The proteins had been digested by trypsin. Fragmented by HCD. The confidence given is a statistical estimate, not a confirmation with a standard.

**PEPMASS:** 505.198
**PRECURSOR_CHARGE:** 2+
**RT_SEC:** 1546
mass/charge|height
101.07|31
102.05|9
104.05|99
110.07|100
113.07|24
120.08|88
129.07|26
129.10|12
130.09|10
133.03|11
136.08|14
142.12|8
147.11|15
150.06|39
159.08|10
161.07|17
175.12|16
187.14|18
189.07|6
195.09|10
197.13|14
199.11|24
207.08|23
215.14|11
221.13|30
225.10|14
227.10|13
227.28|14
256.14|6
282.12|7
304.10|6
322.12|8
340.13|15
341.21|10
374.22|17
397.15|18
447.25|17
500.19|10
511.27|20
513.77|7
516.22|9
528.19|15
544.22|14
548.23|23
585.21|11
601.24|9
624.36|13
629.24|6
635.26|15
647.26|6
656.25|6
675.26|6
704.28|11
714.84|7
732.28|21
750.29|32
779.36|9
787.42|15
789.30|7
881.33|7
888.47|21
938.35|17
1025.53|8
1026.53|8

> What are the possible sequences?
#1 AGMDSHGFGM (99%)

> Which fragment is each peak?
110.07 -> Imm-H | 104.05 -> Imm-M | 120.08 -> Imm-F | 150.06 -> y(1) | 750.29 -> y(7) | 101.07 -> a(2) | 129.07 -> b(2) | 548.23 -> y(5) | 207.08 -> y(2) | 732.28 -> y(7)-18 | 397.15 -> internal DSHG | 938.35 -> y(9) | 340.13 -> internal DSH | 635.26 -> y(6) | 225.10 -> internal SH | 195.09 -> internal HG | 322.12 -> internal DSH-18 | 881.33 -> y(8) | 282.12 -> internal SHG | 656.25 -> b(7) | 189.07 -> y(2)-18

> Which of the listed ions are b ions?
b2 and b7.

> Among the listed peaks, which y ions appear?
y1, y2, y5, y6, y7, y8 and y9.

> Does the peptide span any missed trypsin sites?
No.

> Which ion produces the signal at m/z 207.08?
For m/z 207.08, the assignment is y(2): the last 2 residues (GM), charge 1+.